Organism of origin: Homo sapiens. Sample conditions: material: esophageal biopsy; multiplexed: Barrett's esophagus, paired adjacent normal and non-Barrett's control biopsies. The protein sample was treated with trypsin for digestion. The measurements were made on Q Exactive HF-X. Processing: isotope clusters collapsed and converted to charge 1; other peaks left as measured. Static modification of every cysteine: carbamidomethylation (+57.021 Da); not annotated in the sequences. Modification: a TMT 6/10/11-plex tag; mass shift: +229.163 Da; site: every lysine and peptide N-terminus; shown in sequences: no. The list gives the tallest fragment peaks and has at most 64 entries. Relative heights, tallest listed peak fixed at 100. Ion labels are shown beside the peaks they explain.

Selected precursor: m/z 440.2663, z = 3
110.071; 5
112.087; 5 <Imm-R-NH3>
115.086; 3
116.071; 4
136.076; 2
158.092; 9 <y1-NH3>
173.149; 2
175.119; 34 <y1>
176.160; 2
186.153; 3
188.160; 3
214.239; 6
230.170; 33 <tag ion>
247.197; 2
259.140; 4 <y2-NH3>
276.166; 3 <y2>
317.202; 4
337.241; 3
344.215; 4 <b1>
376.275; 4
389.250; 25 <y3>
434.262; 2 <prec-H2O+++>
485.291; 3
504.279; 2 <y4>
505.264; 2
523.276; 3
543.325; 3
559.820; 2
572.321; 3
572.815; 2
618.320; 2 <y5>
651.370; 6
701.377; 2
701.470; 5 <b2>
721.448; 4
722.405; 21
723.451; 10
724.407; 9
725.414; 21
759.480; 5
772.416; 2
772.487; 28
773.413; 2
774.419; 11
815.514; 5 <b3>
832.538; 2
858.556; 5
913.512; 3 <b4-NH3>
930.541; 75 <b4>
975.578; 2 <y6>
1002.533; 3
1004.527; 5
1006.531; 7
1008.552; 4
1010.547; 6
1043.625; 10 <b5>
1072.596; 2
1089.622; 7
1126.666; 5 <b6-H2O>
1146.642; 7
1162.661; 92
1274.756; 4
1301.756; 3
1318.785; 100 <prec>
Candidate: NKNDLTR, probability 0.99
Calculated monoisotopic mass: 1317.7770 Da | Bond coverage: 6 of 6 | From protein: Caspase-3 (CASP3, P42574) | Residues: 87-93 | Taxon: Homo sapiens | Order taken from the database: none